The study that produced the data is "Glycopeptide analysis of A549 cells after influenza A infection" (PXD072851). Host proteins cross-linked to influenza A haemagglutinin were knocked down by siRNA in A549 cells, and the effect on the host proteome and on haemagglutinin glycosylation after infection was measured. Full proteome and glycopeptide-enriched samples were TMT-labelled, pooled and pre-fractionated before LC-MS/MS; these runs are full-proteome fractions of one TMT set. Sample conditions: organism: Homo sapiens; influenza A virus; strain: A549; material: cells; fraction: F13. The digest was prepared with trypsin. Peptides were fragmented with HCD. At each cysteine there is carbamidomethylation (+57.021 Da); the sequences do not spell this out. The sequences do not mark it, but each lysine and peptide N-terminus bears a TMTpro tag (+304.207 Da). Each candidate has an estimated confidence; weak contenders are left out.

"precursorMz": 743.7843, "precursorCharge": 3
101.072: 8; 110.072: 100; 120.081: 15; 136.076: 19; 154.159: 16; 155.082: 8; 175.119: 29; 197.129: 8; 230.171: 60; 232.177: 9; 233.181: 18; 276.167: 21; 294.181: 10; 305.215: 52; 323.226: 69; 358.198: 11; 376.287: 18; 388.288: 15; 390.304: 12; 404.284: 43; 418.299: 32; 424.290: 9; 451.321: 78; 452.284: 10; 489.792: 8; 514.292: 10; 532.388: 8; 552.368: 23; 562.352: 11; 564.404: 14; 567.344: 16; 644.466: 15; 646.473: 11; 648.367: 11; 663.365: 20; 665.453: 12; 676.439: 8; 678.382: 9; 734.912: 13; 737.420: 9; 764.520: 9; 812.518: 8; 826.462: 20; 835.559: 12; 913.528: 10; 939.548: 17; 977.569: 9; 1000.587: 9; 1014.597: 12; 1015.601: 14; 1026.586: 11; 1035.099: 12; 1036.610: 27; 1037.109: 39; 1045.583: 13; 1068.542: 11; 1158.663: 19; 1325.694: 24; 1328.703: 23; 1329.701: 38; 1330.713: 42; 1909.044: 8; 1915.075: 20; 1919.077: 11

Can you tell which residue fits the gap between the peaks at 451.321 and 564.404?
A gap of 113.083 fits leucine or isoleucine (L/I), residue mass 113.084.

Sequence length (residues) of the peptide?
Residues: 15.

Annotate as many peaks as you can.
110.072 = imm(H), 451.321 = y1, 305.215 = cleaved tag, 663.365 = b3, 1158.663 = b8, 564.404 = y2, 1045.583 = b7, 835.559 = y5, 648.367 = b9++, 764.520 = y4, 101.072 = imm(Q)

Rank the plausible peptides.
1. EQTPLTALHVASLIK (good)

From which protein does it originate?
Aldehyde dehydrogenase 1A1 (ALDH1A1, P00352, Homo sapiens), residues 196 to 210.

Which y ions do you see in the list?
y1, y2, y4 and y5.